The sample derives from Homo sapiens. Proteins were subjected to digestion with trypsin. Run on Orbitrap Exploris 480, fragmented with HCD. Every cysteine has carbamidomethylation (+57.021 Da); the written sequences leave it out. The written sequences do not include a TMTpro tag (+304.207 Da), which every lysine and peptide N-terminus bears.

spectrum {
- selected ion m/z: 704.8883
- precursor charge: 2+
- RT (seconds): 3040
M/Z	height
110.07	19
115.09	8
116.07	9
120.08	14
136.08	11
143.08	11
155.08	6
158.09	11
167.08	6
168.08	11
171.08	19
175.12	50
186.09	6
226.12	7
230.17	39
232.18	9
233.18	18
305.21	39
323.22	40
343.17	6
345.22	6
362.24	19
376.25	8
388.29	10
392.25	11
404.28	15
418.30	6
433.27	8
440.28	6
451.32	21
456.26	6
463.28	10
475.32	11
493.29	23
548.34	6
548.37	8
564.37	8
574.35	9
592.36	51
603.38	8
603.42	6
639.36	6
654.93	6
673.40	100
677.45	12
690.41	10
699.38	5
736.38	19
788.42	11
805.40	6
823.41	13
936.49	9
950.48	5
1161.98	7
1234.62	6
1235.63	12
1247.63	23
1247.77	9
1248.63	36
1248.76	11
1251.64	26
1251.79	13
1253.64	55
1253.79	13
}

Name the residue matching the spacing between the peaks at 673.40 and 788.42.
Delta = 115.02; match: asparagine (N) with deamidation (residue mass 115.03).

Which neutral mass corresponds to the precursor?
1407.762 Da, obtained as 2 × (m/z − 1.00728).

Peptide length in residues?
The peptide is 11 residues long.

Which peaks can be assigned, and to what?
175.12 y1 +R, 673.40 y6, 788.42 y7 +N[Deamidated], 392.25 b1 +S, 463.28 b2 +A, 736.38 b5 +TGN[Deamidated], 823.41 b6 +S, 936.49 b7 +I, 158.09 y1-NH3, 343.17 y3-NH3, 456.26 y4-NH3, 805.40 b6-H2O, 305.21 whole tag

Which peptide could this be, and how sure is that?
SATGN[Deamidated]SILGQR
Confidence: 0.99